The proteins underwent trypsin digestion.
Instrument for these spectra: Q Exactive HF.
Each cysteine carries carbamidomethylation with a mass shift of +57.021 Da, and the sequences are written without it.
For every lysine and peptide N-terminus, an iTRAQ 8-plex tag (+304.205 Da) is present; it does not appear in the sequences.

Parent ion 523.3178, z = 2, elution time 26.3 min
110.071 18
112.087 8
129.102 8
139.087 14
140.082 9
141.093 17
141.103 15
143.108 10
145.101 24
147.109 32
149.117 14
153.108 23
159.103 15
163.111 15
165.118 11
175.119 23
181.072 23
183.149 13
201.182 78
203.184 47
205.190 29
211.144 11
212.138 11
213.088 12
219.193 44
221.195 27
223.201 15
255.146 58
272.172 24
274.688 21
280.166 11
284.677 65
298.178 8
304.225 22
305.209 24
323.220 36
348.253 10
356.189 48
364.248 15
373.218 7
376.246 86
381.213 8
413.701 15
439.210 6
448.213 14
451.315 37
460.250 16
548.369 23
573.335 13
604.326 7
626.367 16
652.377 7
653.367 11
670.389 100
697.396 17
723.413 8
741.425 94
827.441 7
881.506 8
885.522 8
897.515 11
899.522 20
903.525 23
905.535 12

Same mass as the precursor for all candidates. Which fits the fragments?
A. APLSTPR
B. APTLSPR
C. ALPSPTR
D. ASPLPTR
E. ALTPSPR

A
The number of matched b and y ions is 7 for A, 5 for B, 5 for C, 4 for D and 4 for E.

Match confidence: 99%
Identified fragments:
* 670.389 = y6
* 376.246 = b1
* 255.146 = y2-NH3
* 356.189 = y3-NH3
* 272.172 = y2
* 175.119 = y1
* 460.250 = y4
* 573.335 = y5
* 280.166 = int PLS-H2O
* 653.367 = y6-NH3
* 348.253 = a1
* 112.087 = immonium R-NH3
* 298.178 = int PLS
* 373.218 = y3
* 652.377 = y6-H2O